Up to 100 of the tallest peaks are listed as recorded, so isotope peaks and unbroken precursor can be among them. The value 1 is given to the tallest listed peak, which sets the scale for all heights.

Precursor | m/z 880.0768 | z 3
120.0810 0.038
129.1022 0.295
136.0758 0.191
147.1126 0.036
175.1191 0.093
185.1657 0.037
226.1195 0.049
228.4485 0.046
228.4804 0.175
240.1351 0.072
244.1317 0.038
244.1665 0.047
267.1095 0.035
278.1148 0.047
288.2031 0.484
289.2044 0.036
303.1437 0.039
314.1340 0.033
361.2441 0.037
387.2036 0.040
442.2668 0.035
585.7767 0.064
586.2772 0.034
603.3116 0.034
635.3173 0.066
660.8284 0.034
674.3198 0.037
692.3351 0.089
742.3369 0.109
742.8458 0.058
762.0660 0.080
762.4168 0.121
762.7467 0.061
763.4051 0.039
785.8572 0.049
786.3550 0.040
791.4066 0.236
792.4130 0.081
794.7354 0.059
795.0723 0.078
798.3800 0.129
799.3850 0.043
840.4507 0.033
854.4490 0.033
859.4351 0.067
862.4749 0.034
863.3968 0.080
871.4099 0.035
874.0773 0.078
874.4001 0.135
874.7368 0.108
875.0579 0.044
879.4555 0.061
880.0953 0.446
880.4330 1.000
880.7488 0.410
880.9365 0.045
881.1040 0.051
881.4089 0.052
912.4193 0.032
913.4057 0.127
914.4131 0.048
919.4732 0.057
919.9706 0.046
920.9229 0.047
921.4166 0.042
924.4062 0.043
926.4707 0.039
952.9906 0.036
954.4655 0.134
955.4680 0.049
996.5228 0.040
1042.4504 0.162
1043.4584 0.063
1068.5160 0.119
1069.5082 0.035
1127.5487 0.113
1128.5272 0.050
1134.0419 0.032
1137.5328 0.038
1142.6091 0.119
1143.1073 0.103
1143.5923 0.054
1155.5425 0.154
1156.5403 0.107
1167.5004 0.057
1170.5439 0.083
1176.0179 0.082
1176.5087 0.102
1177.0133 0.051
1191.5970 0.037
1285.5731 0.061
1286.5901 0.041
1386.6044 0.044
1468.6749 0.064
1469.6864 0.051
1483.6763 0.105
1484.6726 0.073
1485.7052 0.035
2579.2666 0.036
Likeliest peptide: YRSSPTVYNSPTDKEDYMTDLR
Confidence: 0.99
Lower-ranked matches: nothing close
Modifications: none; Chemical formula: C113H172N30O41S; Calculated monoisotopic mass: 2637.2017 Da; Precursor error: +2.6 ppm; Explained intensity: 49%; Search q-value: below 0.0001; Organism: Homo sapiens; Precursor neutral mass: 2637.209 Da; Residues the ladder does not order: Y1-T6, M18-D20
Annotation: 175.1191 = y1, 288.2031 = y2, 635.3173 = y5, 798.3800 = y6, 913.4057 = y7, 1042.4504 = y8, 1170.5439 = y9, 585.7767 = y9 2+, 1285.5731 = y10, 1386.6044 = y11, 1483.6763 = y12, 742.3369 = y12 2+, 785.8572 = y13 2+, 924.4062 = y15 2+, 692.3351 = b6, 791.4066 = b7, 954.4655 = b8, 1068.5160 = b9, 1155.5425 = b10, 1468.6749 = b13, 863.3968 = b15 2+, 920.9229 = b16 2+, 1176.0179 = b20 2+, 244.1317 = y4-NH3 2+, 303.1437 = b2-NH3, 674.3198 = b6-H2O, 387.2036 = b7-H2O 2+, 1137.5328 = b10-H2O, 912.4193 = b16-NH3 2+, 1167.5004 = b20-NH3 2+, 763.4051 = a7, 926.4707 = a8, 1127.5487 = a10, 874.0773 = prec-H2O 3+, 874.4001 = prec-NH3 3+, 278.1148 = internal YN, 314.1340 = internal PTD, 136.0758 = immonium Y, 289.2044 = y2 isotope, 586.2772 = y9 2+ isotope, 786.3550 = y13 2+ isotope, 792.4130 = b7 isotope, 799.3850 = y6 isotope, 874.7368 = prec-NH3 3+ isotope, 914.4131 = y7 isotope, 921.4166 = b16 2+ isotope, 955.4680 = b8 isotope, 1043.4584 = y8 isotope, 1156.5403 = b10 isotope, 1469.6864 = b13 isotope, 1484.6726 = y12 isotope

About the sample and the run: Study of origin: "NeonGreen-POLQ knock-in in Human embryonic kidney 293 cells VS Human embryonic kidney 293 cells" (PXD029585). Sample species: Homo sapiens. Sample conditions: strain: HEK-293T; material: nuclear extract; extract: mNeonGreen-Trap immunoprecipitation. Protease used: trypsin. Acquisition details: instrument Orbitrap Exploris 480, fragmentation HCD.